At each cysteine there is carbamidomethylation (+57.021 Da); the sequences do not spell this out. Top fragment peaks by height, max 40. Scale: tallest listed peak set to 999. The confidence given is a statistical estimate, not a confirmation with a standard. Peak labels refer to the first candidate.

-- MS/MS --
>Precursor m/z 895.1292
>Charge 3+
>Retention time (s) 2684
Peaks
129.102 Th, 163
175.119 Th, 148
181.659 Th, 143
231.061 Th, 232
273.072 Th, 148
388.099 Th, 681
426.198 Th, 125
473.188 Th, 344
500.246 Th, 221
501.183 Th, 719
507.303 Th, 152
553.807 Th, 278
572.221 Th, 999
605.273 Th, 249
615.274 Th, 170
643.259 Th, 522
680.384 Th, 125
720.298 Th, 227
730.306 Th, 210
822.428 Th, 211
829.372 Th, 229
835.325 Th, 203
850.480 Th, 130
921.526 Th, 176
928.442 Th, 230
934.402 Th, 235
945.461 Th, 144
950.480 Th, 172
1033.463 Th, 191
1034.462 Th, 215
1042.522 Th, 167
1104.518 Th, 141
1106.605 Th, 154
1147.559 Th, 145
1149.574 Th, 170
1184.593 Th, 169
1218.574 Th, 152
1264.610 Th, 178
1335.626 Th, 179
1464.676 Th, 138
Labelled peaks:
mz,ion
175.119,y1 +R
507.303,y4 +FGK
822.428,y6 +WE
950.480,y7 +Q
1149.574,y9 +AQ
1264.610,y10 +D
1335.626,y11 +A
1464.676,y12 +E
680.384,b7
850.480,b9 +LG
921.526,b10 +A
1106.605,b12 +QG
553.807,b12^2
Top candidate: AVGRPAQLGAQGLEADAQQWEFGKR
Match probability: 0.99
Elemental formula: C117H183N37O36
Theoretical neutral mass: 2682.3626 Da
Precursor error: +1.2 ppm
Protein match: 182 kDa tankyrase-1-binding protein (Tnks1bp1, P58871)
Position in protein: 819-843
Protein's organism: Mus musculus
Order not fixed by the main ion series: A1-Q7, L8-G9, Q11-G12, A17-Q18, W20-E21, F22-K24

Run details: Taxon: Mus musculus. Protease for the digest: trypsin. Fragmentation: HCD; instrument: Orbitrap Eclipse.